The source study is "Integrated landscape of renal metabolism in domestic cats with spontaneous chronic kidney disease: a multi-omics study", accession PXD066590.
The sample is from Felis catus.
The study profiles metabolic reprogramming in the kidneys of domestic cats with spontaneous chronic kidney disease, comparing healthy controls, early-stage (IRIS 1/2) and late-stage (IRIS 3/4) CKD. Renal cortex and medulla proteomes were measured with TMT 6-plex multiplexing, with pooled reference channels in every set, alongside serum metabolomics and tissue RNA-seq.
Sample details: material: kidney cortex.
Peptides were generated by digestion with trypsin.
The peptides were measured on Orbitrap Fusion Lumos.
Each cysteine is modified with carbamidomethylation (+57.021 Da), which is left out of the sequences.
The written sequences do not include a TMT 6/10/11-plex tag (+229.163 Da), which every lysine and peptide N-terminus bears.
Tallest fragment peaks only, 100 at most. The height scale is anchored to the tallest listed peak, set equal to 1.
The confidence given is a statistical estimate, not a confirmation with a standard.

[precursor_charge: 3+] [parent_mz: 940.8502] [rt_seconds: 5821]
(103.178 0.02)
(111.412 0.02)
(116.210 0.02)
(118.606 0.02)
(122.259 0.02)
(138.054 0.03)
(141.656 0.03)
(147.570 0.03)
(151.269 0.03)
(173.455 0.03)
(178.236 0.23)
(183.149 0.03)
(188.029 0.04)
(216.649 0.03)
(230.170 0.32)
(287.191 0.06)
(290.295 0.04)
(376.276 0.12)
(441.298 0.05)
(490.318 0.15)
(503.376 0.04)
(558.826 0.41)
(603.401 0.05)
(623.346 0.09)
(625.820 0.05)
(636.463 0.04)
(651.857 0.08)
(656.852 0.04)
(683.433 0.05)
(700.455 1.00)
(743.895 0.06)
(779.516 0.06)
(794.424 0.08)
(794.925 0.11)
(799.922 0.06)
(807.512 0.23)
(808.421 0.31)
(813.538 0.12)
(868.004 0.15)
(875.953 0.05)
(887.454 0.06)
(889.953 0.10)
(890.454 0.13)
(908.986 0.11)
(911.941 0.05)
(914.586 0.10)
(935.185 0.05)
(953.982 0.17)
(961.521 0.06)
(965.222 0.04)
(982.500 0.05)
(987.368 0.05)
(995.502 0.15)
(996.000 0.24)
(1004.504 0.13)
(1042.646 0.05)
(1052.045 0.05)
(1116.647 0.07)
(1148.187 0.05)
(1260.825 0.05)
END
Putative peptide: GYKPPDEGPSEYQTIPLNK
Assignment confidence: secure, 99%
Formula: C120[13C]12H205N26[15N]3O38; Theoretical neutral mass: 2819.5314 Da; Precursor error: -0.9 ppm; Share of listed intensity explained: 70%; Cleavages seen: 14 of 18; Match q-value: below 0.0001; From protein: MPN domain-containing protein (COPS5, A0ABI7WDK5); Protein's organism: Felis catus; Precursor neutral mass: 2819.529 Da
Annotated peaks: 230.170 -> tag ion | 287.191 -> b1 | 376.276 -> y1 | 490.318 -> y2 | 558.826 -> b6(2+) | 603.401 -> y3 | 623.346 -> b7(2+) | 651.857 -> b8(2+) | 683.433 -> y4-NH3 | 700.455 -> y4 | 743.895 -> b10(2+) | 779.516 -> a3 | 807.512 -> b3 | 808.421 -> b11(2+) | 813.538 -> y5 | 889.953 -> b12(2+) | 890.454 -> b12(2+) isotope | 914.586 -> y6 | 953.982 -> b13(2+) | 995.502 -> b14-H2O(2+) | 996.000 -> b14-NH3(2+) | 1004.504 -> b14(2+) | 1042.646 -> y7 | 1052.045 -> b15-H2O(2+) | 1116.647 -> b6